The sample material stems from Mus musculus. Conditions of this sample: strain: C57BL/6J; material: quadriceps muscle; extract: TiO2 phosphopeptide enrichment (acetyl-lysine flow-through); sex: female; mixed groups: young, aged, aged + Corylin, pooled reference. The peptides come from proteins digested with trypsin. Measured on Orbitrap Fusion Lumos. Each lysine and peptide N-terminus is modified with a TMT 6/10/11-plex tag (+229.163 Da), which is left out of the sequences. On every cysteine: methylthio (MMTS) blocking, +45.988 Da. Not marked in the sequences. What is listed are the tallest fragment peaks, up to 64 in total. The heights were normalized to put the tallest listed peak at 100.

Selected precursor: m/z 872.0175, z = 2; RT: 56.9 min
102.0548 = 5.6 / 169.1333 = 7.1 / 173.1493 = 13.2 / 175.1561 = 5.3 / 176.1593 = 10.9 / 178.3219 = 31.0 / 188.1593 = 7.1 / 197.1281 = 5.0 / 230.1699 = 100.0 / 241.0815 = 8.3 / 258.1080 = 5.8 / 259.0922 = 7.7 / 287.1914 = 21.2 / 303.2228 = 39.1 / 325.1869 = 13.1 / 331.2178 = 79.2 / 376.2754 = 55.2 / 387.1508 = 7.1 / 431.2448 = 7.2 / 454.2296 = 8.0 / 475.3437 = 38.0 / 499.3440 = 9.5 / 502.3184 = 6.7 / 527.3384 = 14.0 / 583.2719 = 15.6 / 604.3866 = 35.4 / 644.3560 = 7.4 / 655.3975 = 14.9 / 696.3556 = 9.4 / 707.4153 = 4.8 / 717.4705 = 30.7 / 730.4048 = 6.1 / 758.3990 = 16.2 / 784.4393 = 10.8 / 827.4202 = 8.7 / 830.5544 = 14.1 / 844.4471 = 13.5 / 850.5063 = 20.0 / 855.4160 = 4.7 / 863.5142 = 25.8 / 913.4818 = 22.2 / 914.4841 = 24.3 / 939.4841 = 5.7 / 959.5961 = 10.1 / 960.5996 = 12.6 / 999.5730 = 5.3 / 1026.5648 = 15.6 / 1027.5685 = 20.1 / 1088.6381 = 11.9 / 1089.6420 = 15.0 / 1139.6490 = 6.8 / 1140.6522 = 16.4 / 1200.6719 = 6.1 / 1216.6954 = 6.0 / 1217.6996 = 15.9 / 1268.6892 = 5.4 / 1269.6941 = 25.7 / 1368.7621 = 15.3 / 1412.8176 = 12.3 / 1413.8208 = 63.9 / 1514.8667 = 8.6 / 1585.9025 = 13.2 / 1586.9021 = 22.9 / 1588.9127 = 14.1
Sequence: TPVQEEIIEVK, 99%
Formula: C73[13C]8H137N15[15N]2O24
Matched intensity: 61%
Cleavages seen: 9 of 10
From protein: Titin (Ttn, A2ASS6)
Measured neutral mass: 1742.020 Da
Order taken from the database: P2-V3
Interpreted peaks: 102.0548 [imm E], 169.1333 [PV-28 internal], 197.1281 [PV internal], 230.1699 [whole tag], 241.0815 [EE-18 internal], 258.1080 [QE internal], 259.0922 [EE internal], 303.2228 [a1], 325.1869 [PVQ internal], 331.2178 [b1], 376.2754 [y1], 387.1508 [QEE internal], 454.2296 [PVQE internal], 475.3437 [y2], 499.3440 [a3], 527.3384 [b3], 583.2719 [PVQEE internal], 604.3866 [y3], 655.3975 [b4], 696.3556 [PVQEEI internal], 717.4705 [y4], 784.4393 [b5], 830.5544 [y5], 913.4818 [b6], 914.4841 [b6+i], 959.5961 [y6], 1026.5648 [b7], 1027.5685 [b7+i], 1088.6381 [y7], 1089.6420 [y7+i], 1139.6490 [b8], 1216.6954 [y8], 1268.6892 [b9], 1412.8176 [y10]